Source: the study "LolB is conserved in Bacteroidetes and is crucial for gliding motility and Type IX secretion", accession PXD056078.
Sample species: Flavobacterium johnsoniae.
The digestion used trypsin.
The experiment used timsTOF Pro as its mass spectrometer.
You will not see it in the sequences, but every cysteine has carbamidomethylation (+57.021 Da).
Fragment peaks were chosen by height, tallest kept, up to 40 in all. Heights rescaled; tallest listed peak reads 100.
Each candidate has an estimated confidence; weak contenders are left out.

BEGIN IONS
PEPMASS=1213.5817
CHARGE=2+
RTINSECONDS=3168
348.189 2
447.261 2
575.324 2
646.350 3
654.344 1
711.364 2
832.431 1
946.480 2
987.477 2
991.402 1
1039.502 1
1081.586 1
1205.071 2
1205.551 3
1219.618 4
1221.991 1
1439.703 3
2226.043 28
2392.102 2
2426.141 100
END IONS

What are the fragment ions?
- 348.189: y3 +SNK
- 447.261: y4 +V
- 575.324: y5 +Q
- 646.350: y6 +A
- 832.431: y7 +W
- 946.480: y8 +N
- 2226.043: y19
- 654.344: b6
- 711.364: b7 +G
- 987.477: b9 +FE
- 1205.071: precursor-NH3^2
- 2426.141: precursor

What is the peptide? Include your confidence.
1) SLPLENGFEFTNMNWAQVSNK (confident)

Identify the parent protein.
TonB-linked outer membrane protein, SusC/RagA family (SAMN05444388_102201, A0A1M5IPM4), residues 798 to 818.

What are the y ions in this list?
y3, y4, y5, y6, y7, y8 and y19.